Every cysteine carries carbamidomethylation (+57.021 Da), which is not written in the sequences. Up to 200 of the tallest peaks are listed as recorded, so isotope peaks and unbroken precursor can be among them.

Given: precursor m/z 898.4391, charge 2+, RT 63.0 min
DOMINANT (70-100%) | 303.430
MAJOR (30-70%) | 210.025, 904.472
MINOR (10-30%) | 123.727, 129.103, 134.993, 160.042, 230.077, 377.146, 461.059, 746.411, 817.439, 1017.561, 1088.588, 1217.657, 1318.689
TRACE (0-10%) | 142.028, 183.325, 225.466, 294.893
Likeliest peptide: FNDTTEALSAATAAVEGK
Reliability: 0.90
Other candidates: n/a
Modifications: none | Chemical formula: C76H122N20O30 | Calculated monoisotopic mass: 1794.8636 Da | Matched intensity: 40% | Backbone bonds with an ion: 8 of 17 | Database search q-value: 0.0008 | Source protein: Nucleolar protein 58 (Dvir\GJ17567, B4LRP1) | Position in protein: 50-67 | Taxon: Drosophila virilis | Order not fixed by the main ion series: F1-D3, A11-K18
Peak labels: 129.10 is y1-H2O; 377.15 is b3; 746.41 is y8; 817.44 is y9; 904.47 is y10; 1017.56 is y11; 1088.59 is y12; 1217.66 is y13; 1318.69 is y14

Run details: Origin (species): Drosophila virilis. The sample: treatment: FLAG pull-down of MSL2vir-FLAG; extract: anti-FLAG affinity purification, on-bead tryptic digest. Digested with trypsin. Which instrument and fragmentation? Q Exactive HF and HCD.